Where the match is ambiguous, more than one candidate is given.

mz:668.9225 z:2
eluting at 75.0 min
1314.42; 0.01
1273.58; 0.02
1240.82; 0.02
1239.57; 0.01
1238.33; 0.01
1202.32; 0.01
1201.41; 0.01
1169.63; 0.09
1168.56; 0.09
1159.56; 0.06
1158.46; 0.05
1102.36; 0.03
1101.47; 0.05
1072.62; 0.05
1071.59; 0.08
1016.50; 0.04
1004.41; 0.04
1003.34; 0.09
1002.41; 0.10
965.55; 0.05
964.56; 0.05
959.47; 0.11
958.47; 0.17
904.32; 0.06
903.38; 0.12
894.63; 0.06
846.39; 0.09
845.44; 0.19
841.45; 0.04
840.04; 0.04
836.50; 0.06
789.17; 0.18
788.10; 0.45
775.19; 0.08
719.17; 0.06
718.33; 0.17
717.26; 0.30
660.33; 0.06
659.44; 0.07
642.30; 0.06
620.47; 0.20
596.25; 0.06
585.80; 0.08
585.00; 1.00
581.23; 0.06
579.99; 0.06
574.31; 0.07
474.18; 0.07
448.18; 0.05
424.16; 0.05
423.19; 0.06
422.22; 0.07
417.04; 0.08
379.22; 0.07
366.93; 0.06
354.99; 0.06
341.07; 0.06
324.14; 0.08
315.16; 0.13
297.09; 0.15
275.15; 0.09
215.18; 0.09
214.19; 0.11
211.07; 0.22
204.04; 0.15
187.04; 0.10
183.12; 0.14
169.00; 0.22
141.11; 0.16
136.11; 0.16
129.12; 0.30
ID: PAPLIKPVVFAGK 99%
Elemental formula: C66H109N15O14 | Error: +1.9 ppm | Bond coverage: 7 of 12 | Observed mass: 1335.830 Da | Peptide ends: one end was not made by the enzyme | Stretches of unproven order: P1-A2, K6-V9, G12-K13
Assigned peaks: 129.12 -> y1-H2O; 141.11 -> a2; 169.00 -> b2; 187.04 -> y2-NH3; 204.04 -> y2; 275.15 -> y3; 379.22 -> b4; 422.22 -> y4; 474.18 -> b5-H2O; 585.00 -> y11 2+; 717.26 -> y7 or b7; 845.44 -> y8; 846.39 -> y8 13C; 958.47 -> y9; 959.47 -> y9 13C; 1071.59 -> y10; 1072.62 -> y10 13C; 1168.56 -> y11

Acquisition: Species of origin: Xenopus laevis. Recorded for this sample: material: egg extract; extract: biotinylated H3.3 N-terminal tail peptide pull-down, streptavidin beads. Digestion: trypsin. Fragmentation was carried out by HCD, with Orbitrap Fusion as the instrument. Fragment m/z values are accurate only to about 0.5.